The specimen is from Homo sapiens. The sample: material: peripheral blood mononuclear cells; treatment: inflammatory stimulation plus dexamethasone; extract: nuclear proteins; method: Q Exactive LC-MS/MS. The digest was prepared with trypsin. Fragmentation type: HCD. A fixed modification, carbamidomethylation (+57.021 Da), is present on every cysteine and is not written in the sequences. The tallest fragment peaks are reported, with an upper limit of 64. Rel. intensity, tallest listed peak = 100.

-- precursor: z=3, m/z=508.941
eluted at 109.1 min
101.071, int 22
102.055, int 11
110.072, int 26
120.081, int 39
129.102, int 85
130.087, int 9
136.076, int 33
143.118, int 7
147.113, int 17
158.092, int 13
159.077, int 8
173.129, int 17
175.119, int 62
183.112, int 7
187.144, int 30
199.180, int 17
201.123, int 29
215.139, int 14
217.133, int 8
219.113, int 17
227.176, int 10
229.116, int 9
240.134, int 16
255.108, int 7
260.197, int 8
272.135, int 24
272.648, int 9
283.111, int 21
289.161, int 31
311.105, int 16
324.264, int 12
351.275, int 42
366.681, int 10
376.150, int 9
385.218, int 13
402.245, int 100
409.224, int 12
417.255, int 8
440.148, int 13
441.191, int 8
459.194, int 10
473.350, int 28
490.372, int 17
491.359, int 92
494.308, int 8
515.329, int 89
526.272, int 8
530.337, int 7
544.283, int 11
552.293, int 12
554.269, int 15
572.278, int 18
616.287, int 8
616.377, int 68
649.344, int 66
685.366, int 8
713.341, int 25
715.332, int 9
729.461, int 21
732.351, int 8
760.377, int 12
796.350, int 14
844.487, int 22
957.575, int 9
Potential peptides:
- M[Oxidation]YEKIDLTLLNR (secure)
Modified residues: oxidation on M1
Molecular formula: C67H113N17O21S
Theoretical neutral mass: 1523.8018 Da
Share of listed intensity explained: 40%
Bonds covered: 10 of 11
Organism: Homo sapiens
Precursor neutral mass: 1523.801 Da
Order not fixed by the main ion series: M1-Y2
Ion assignments: 402.245 y3, 515.329 y4, 616.377 y5, 175.119 y1, 136.076 Y immonium, 289.161 y2, 272.135 y2-NH3, 844.487 y7, 729.461 y6, 283.111 a2, 311.105 b2, 796.350 b6, 385.218 y3-NH3, 158.092 y1-NH3, 440.148 b3, 102.055 E immonium, 376.150 b3-CH4SO, 957.575 y8, 732.351 b6-CH4SO